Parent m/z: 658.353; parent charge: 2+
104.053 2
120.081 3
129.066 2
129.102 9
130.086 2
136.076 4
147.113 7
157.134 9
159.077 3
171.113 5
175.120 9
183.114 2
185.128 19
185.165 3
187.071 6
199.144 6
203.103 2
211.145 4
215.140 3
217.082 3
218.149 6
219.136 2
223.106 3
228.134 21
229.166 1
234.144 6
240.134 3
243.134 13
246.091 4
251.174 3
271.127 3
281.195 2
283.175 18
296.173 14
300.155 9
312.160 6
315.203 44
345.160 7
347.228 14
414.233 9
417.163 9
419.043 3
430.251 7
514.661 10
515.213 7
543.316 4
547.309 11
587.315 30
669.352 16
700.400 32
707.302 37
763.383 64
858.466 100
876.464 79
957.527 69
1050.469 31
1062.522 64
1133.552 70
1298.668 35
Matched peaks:
  147.113 y1
  218.149 y2
  315.203 y3
  587.315 y6
  700.400 y7
  858.466 y9
  957.527 y10
  171.113 b2
  228.134 b3
  129.102 y1-H2O
  130.086 y1-NH3
  246.091 int(GGM)
  345.160 int(GGMV)
  104.053 immonium M
Candidate: LGGMVSALGSQPAK (0.99)
Modifications: none | Elemental formula: C56H98N16O18S | Bonds covered: 9 of 13 | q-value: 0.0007 | Protein: Uncharacterized protein (CHLRE_16g696000v5, A0A2K3CS95) | Location: 936-949 | Observed mass: 1314.691 Da | Residues the ladder does not order: L1-G2, S6-A7, G9-Q11

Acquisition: The sample was obtained from Chlamydomonas reinhardtii. Conditions of this sample: material: cells, membrane-enriched pellet; treatment: control (UV-B blocked); time: 16 h; medium: High Salt Medium. The sample was digested using trypsin. Recorded on Q Exactive HF.